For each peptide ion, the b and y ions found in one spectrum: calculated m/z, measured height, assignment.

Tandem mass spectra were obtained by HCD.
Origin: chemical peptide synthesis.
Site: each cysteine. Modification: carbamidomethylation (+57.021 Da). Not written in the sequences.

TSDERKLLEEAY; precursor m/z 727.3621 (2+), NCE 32
<peaks>
182.081 <97> (y1)
189.087 <34> (b2)
253.118 <55> (y2)
304.114 <10> (b3)
382.161 <7> (y3)
415.722 <14> (b7++)
433.157 <7> (b4)
472.264 <14> (b8++)
511.203 <7> (y4)
511.287 <3> (y8++)
536.785 <31> (b9++)
575.809 <24> (y9++)
589.258 <17> (b5)
601.307 <83> (b10++)
633.322 <10> (y10++)
636.825 <100> (b11++)
676.838 <7> (y11++)
717.353 <31> (b6)
830.437 <45> (b7)
943.521 <59> (b8)
1021.568 <7> (y8)
1072.563 <52> (b9)
1150.610 <3> (y9)
1201.606 <28> (b10)
1265.637 <7> (y10)
1272.643 <7> (b11)
</peaks>

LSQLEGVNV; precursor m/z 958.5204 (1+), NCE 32
<peaks>
201.123 <10> (b2)
232.129 <30> (y2)
329.182 <100> (b3)
331.198 <3> (y3)
388.219 <2> (y4)
442.266 <38> (b4)
517.262 <8> (y5)
571.309 <20> (b5)
628.330 <25> (b6)
630.346 <9> (y6)
727.398 <16> (b7)
841.441 <2> (b8)
</peaks>

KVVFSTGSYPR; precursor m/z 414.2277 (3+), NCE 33
<peaks>
136.589 <4> (y2++)
175.119 <35> (y1)
218.121 <4> (y3++)
228.171 <4> (b2)
272.172 <100> (y2)
290.148 <2> (y5++)
327.239 <26> (b3)
435.235 <43> (y3)
474.307 <19> (b4)
507.256 <1> (y9++)
522.267 <51> (y4)
579.289 <91> (y5)
680.336 <16> (y6)
719.409 <2> (b7)
767.368 <4> (y7)
806.441 <1> (b8)
</peaks>

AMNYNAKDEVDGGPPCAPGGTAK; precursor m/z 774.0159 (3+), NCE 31
<peaks>
147.113 <5> (y1)
203.085 <9> (b2)
218.150 <4> (y2)
317.128 <10> (b3)
319.198 <2> (y3)
376.219 <2> (y4)
429.711 <20> (y9++)
433.241 <3> (y5)
478.237 <100> (y10++)
480.191 <2> (b4)
506.748 <3> (y11++)
530.293 <51> (y6)
594.234 <2> (b5)
601.330 <15> (y7)
665.271 <6> (b6)
683.291 <3> (b13++)
761.361 <12> (y8)
793.366 <1> (b7)
828.388 <3> (y17++)
858.414 <65> (y9)
863.907 <1> (y18++)
908.393 <3> (b8)
920.928 <2> (y19++)
955.467 <26> (y10)
1002.460 <2> (y20++)
1012.488 <4> (y11)
1037.436 <8> (b9)
1059.481 <3> (y21++)
1069.510 <9> (y12)
1136.504 <3> (b10)
1184.536 <7> (y13)
1251.531 <3> (b11)
1283.605 <1> (y14)
1308.552 <1> (b12)
1365.574 <8> (b13)
1527.674 <2> (y16)
</peaks>